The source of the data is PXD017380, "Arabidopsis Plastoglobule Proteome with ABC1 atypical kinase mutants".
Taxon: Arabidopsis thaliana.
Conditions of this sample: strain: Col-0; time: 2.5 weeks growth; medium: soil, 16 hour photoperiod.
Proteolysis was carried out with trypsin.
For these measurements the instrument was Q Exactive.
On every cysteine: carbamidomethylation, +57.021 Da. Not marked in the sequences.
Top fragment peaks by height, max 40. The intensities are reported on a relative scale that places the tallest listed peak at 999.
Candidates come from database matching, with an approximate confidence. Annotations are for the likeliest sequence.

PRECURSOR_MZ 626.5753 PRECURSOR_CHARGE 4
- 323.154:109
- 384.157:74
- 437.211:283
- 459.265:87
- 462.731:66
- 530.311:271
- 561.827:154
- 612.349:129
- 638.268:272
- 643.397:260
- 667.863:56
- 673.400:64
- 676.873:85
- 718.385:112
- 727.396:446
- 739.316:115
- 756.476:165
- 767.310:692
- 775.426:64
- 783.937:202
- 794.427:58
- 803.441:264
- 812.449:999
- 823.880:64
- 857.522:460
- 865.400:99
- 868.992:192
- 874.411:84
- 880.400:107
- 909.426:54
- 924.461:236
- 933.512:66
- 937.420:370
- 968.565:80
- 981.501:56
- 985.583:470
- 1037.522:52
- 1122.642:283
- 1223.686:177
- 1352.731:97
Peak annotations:
- y4, 459.265
- y5, 530.311
- y6, 643.397
- y7, 756.476
- y8, 857.522
- y9, 985.583
- y10, 1122.642
- y10++, 561.827
- y11, 1223.686
- y11++, 612.349
- y12, 1352.731
- y12++, 676.873
- y13++, 727.396
- y14++, 783.937
- y15++, 812.449
- y16++, 868.992
- y17++, 933.512
- b6, 638.268
- b7, 767.310
- b7++, 384.157
- b8, 880.400
- b9, 937.420
- b15++, 823.880
- b16++, 874.411
- y9-NH3, 968.565
- y12-H2O++, 667.863
- y13-H2O++, 718.385
- y14-NH3++, 775.426
- y15-H2O++, 803.441
- b16-H2O++, 865.400
- a7, 739.316
- a9, 909.426
Candidate: HAGGPW(diox)ELGLTETHQTLIANGLR (0.85)
Formula: C109H171N33O35 | Calculated mass: 2502.2615 Da | Precursor error: +4.2 ppm | Explained intensity: 88% | Backbone bonds with an ion: 14 of 22 | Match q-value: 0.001 | Measured neutral mass: 2502.272 Da | Order not fixed by the main ion series: H1-W6, N20-R23